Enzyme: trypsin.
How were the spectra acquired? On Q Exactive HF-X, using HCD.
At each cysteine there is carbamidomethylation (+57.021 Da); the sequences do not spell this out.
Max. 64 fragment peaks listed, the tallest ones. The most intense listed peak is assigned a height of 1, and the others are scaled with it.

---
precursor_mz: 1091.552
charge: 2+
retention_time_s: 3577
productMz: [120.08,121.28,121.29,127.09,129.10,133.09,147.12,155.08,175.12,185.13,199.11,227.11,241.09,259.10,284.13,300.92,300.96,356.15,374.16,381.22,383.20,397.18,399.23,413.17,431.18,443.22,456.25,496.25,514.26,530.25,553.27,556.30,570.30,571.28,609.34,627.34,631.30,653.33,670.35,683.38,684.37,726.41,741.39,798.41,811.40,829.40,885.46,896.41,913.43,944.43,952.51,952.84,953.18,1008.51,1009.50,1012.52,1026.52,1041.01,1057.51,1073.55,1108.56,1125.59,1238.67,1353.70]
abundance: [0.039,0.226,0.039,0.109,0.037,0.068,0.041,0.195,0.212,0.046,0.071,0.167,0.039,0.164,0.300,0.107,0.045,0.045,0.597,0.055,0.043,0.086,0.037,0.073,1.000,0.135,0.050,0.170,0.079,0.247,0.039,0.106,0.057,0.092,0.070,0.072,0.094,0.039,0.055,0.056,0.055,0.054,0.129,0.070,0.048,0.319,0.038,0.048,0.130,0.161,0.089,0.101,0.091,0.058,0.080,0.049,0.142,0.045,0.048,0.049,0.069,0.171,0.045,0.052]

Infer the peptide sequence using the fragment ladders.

The neutral mass is 2181.089 Da for the 2+ precursor at m/z 1091.552.

y ions, from the C-terminus, starting at water plus a proton (19.018):
y ion 374.16: +355.14 = a stretch of undetermined residues
y ion 431.18: +57.02 = G
y ion 530.25: +99.07 = V
y ion 631.30: +101.05 = T
y ion 829.40: +198.10 = a gap (could be P + T, in either order)
y ion 944.43: +115.03 = D
y ion 1057.51: +113.08 = L/I
Last y ion to MH+: 1124.59 = a stretch of undetermined residues

b-ion ladder, read starting at the N-terminus, from a single proton (1.007):
b2 185.13: +184.12 = a gap (could be A + L/I, in either order)
b4 443.22: +258.09 = a mass that would fit E + E
b5 556.30: +113.08 = L/I
b6 670.35: +114.05 = N
b7 741.39: +71.04 = A
b8 798.41: +57.02 = G
b9 913.43: +115.02 = D
b10 1026.52: +113.09 = L/I
b11 1125.59: +99.07 = V
b12 1238.67: +113.08 = L/I
b13 1353.70: +115.03 = D

So far the sequence reads [184.12][258.09]LNAGDLVLD[198.10]TVG[355.14], with masses in place of the unread parts. Any L could be I.

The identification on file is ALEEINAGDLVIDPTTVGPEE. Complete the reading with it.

184.12 = AL (calculated 184.121)
258.09 = EE (calculated 258.085)
198.10 = PT (calculated 198.100)
355.14 = PEE (calculated 355.138)
Whole peptide: calculated 2181.069 Da, measured 2181.089.

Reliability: 0.99
Fragment ions: 374.16 y3, 431.18 y4, 530.25 y5, 631.30 y6, 829.40 y8, 944.43 y9, 1057.51 y10, 185.13 b2, 443.22 b4, 556.30 b5, 670.35 b6, 741.39 b7, 798.41 b8, 913.43 b9, 1026.52 b10, 1125.59 b11, 1238.67 b12, 1353.70 b13, 259.10 y2-18, 356.15 y3-18, 413.17 y4-18, 653.33 b6-17, 896.41 b9-17, 1008.51 b10-18, 1009.50 b10-17, 127.09 int GP-28, 155.08 int GP, 199.11 int PT, 227.11 int PE, 284.13 int GPE, 383.20 int VGPE, 456.25 int PTTVG